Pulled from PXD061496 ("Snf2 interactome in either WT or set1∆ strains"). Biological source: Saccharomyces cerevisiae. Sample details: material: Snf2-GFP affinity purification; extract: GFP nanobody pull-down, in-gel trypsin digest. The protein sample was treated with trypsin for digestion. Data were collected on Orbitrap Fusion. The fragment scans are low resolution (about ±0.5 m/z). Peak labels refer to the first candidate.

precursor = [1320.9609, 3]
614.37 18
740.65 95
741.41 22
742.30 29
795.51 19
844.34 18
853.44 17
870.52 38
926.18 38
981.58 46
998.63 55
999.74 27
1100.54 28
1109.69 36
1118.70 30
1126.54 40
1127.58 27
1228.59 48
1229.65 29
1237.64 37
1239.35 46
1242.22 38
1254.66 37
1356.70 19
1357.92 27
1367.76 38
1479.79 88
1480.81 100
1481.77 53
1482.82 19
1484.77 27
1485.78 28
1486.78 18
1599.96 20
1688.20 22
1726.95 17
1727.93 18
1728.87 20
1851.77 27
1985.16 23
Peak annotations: 614.37 is y(5), 742.30 is y(6) +Q, 870.52 is y(7) +Q, 998.63 is y(8) +Q, 1126.54 is y(9) +Q, 1254.66 is y(10) +Q, 1479.79 is y(12) +PQ, 740.65 is y(12)^2+, 926.18 is y(15)^2+ +N[+0.9840]QQ, 1239.35 is y(20)^2+, 844.34 is b(7), 1100.54 is b(9) +QQ, 1228.59 is b(10) +Q, 1356.70 is b(11) +Q, 1484.77 is b(12) +Q, 1726.95 is b(14) +NQ, 853.44 is y(7)-NH3, 1237.64 is y(10)-NH3, 999.74 is y(8) M+1, 1127.58 is y(9) M+1, 1229.65 is b(10) M+1, 1480.81 is y(12) M+1, 1485.78 is b(12) M+1, 1727.93 is b(14) M+1
Match: FQALQQQQQQQQNQQQQN[+0.9840]QQPQQQQQQQQNPK (20%) or FQALQQQQQQQQN[+0.9840]QQQQNQQPQQQQQQQQNPK (15%) or FQALQQQQQQQQNQQQQNQ[+0.9840]QPQQQQQQQQNPK (10%) or FQALQQQQQQQQNQQQQNQQ[+0.9840]PQQQQQQQQNPK (10%)
The fragments leave the site open.
Measured neutral mass: 3959.861 Da